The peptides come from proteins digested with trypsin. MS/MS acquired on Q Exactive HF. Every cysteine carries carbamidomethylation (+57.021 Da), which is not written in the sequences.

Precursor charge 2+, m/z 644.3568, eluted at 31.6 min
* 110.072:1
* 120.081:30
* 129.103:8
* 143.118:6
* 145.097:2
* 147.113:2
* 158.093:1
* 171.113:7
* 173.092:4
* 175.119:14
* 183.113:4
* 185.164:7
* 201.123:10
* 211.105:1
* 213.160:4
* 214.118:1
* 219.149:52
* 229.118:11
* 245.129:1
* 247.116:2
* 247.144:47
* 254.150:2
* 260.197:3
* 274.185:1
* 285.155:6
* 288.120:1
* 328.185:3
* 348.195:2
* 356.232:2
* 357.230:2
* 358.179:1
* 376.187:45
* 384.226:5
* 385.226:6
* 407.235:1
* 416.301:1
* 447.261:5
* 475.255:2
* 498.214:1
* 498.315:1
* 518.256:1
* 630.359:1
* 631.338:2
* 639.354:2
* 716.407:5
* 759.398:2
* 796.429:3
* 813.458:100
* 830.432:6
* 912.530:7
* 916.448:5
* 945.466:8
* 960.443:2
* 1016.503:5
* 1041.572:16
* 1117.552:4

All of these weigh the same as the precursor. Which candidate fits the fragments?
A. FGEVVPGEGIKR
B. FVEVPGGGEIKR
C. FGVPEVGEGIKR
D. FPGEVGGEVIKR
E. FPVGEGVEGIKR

Answer: B
Matching b and y ions: 2 for A, 10 for B, 2 for C, 3 for D and 3 for E.

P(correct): 0.99
Interpreted peaks:
imm(F)	120.081
y1-NH3	158.093
y1	175.119
internal VE-CO	201.123
a2	219.149
internal VE	229.118
b2	247.144
internal VPG	254.150
internal VEV	328.185
a3	348.195
b3-H2O	358.179
b3	376.187
y8++	407.235
y3	416.301
a4	447.261
b4	475.255
y7	716.407
y8-NH3	796.429
y8	813.458
y9	912.530
y10	1041.572